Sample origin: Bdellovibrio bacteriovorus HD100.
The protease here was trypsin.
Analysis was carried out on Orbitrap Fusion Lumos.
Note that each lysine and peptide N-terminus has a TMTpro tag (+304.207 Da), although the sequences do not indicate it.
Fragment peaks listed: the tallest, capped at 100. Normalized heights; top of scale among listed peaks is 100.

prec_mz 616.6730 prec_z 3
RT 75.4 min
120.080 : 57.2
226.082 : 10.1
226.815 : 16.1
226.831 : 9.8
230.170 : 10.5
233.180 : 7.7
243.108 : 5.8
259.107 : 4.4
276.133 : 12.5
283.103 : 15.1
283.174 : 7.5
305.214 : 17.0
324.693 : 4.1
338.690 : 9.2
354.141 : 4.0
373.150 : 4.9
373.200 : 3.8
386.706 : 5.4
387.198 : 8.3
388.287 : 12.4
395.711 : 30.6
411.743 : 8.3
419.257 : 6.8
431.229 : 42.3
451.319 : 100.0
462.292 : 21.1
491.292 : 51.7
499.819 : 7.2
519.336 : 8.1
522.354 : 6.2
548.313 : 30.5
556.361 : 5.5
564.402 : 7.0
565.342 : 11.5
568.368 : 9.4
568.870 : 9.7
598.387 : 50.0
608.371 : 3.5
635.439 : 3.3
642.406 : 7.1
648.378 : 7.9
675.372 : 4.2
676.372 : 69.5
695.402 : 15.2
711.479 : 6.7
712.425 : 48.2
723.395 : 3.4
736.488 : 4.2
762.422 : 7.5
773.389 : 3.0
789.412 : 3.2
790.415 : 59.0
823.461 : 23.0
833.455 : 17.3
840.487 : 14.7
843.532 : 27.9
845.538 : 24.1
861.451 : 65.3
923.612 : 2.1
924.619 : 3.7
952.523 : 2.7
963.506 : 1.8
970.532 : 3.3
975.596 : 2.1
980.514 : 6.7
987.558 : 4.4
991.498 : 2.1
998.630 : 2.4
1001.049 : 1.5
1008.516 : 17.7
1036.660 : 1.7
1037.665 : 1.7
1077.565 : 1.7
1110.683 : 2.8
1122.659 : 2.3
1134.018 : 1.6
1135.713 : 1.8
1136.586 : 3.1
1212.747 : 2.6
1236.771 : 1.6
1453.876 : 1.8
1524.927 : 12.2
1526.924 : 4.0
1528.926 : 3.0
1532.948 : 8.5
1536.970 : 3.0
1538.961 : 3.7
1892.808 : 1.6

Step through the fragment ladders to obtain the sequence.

The neutral mass is 1846.997 Da for the 3+ precursor at m/z 616.6730.

Start at 19.018 (water plus a proton) and follow the y series from the C-terminus:
y1 451.319: +432.301 = K(+304.21)
y2 598.387: +147.068 = F
y3 712.425: +114.038 = N
y4 840.487: +128.062 = Q
y5 987.558: +147.071 = F
Remaining mass between the last y ion and MH+: 860.45 = a gap, not read here

b-ion ladder, read starting at the N-terminus, from a single proton (1.007):
b1 491.292: +490.285 = W with the terminal +304.21
b2 548.313: +57.021 = G
b3 676.372: +128.059 = Q
b4 790.415: +114.043 = N
b5 861.451: +71.036 = A
b6 1008.516: +147.065 = F
b7 1136.586: +128.070 = Q
Beyond the last b ion, up to the whole peptide (MH+, less water): 693.41 = a gap, not read here

The match is WGQNAFQNFK (calculated mass 1846.998 Da).

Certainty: 0.99
Labelled peaks: 120.08 [imm. F] | 243.11 [int QN] | 276.13 [int FQ] | 305.21 [tag ion] | 451.32 [y1] | 491.29 [b1] | 548.31 [b2] | 598.39 [y2] | 648.38 [a3] | 676.37 [b3] | 695.40 [y3-17] | 712.43 [y3] | 762.42 [a4] | 773.39 [b4-17] | 790.42 [b4] | 823.46 [y4-17] | 833.46 [a5] | 840.49 [y4] | 861.45 [b5] | 970.53 [y5-17] | 987.56 [y5] | 991.50 [b6-17] | 1008.52 [b6] | 1136.59 [b7]